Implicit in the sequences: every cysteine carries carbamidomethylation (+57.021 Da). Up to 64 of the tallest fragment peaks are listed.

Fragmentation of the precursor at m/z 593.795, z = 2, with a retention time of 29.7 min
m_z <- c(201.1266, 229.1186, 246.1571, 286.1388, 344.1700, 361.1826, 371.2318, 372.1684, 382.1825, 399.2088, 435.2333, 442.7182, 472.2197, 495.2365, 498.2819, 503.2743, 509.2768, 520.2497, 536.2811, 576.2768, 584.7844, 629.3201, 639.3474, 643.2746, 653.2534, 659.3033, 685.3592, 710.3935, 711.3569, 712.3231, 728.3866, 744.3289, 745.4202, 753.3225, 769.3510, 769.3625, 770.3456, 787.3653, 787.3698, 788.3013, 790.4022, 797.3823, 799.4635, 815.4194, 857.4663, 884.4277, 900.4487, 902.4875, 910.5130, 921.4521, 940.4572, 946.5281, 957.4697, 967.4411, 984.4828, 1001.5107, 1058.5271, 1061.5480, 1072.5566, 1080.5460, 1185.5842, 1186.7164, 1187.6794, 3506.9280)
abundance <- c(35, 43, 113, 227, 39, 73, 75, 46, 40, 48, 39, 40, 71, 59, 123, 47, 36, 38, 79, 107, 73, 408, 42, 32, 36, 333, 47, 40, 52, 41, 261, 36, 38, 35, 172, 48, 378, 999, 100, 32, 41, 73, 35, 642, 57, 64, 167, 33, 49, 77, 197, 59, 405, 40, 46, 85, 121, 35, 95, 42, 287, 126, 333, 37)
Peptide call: GAGWSVMVSHR, near certain, 99%
Modified residues: none
Elemental formula: C51H79N17O14S
Monoisotopic mass: 1185.5713 Da
Cleavages seen: 7 of 10
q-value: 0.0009
Neutral mass: 1185.575 Da
Peak assignments: y(3) at 399.2088; y(4) at 498.2819; y(5) at 629.3201; y(6) at 728.3866; y(7) at 815.4194; y(8) at 1001.5107; y(9) at 1058.5271; b(4) at 372.1684; y(3)-NH3 at 382.1825; y(6)-NH3 at 711.3569; y(8)-NH3 at 984.4828; a(4) at 344.1700; precursor-H2O^2 at 584.7844

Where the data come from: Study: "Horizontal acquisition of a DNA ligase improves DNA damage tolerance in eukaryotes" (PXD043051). Sample organism: Adineta vaga. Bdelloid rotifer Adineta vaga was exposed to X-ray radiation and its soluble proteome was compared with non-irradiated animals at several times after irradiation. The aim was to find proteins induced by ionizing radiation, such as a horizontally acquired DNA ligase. The sample: material: whole animal soluble protein extract. The proteins were cleaved with trypsin. These spectra were measured on timsTOF Pro.